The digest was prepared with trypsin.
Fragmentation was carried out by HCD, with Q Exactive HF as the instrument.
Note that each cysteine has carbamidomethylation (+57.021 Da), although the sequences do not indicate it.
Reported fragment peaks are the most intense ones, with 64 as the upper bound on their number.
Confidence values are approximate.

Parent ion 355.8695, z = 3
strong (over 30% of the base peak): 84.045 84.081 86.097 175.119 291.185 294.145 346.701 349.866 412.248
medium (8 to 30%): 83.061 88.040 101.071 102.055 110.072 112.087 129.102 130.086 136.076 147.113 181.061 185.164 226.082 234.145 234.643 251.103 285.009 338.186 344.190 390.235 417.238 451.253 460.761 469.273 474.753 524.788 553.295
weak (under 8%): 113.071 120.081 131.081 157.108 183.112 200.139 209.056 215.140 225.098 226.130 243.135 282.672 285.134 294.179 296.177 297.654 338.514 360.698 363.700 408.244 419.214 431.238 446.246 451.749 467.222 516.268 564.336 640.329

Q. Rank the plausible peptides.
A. QNLEIHRR
Conf.: confident

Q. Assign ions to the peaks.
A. 175.119 -> y1 | 234.643 -> y3++ | 291.185 -> y4++ | 412.248 -> y6++ | 469.273 -> y7++ | 446.246 -> b7++ | 157.108 -> y1-H2O | 451.253 -> y3-NH3 | 226.130 -> y3-NH3++ | 564.336 -> y4-NH3 | 282.672 -> y4-NH3++ | 346.701 -> y5-H2O++ | 460.761 -> y7-NH3++ | 225.098 -> b2-H2O | 226.082 -> b2-NH3 | 338.186 -> b3-H2O | 467.222 -> b4-H2O | 101.071 -> a1 | 349.866 -> parent-H2O+++ | 215.140 -> internal-LE-CO | 243.135 -> internal-LE | 84.045 -> imm. E-H2O | 86.097 -> imm. L/I | 102.055 -> imm. E | 110.072 -> imm. H | 112.087 -> imm. R-NH3

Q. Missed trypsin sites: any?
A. Yes, 1; the enzyme did not cut after R7.

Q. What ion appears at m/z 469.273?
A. The annotation at m/z 469.273 is y7++, which stands for the last 7 residues (NLEIHRR), charge 2+.